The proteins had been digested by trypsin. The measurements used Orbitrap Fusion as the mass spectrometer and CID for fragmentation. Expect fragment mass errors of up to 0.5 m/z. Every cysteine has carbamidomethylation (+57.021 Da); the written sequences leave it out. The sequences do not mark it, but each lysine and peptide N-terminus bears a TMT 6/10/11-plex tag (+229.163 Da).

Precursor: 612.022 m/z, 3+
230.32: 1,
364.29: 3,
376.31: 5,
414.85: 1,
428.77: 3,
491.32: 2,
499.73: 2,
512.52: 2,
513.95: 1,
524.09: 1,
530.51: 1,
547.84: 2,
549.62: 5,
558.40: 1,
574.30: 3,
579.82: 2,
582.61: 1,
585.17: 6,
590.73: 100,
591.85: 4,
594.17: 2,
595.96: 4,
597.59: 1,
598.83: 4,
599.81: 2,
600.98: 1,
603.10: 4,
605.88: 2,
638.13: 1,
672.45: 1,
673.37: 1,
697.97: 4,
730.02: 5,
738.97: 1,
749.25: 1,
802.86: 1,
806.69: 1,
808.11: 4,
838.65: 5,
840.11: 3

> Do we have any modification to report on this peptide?
Yes, oxidation on M10.

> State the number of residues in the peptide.
Peptide length = 12 residues.

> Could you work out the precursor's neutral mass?
A neutral mass of 1833.044 Da follows from (m/z − 1.00728) × 3.

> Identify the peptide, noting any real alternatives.
LIRDEGLAVM[Oxidation]DK - confident, 99%

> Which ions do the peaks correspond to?
ion	m/z
b4^2	364.29
y1	376.31
b5^2	428.77
b9-17^2	590.73
b9^2	598.83
b11^2	730.02

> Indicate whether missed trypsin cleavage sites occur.
Yes, 1: after R3.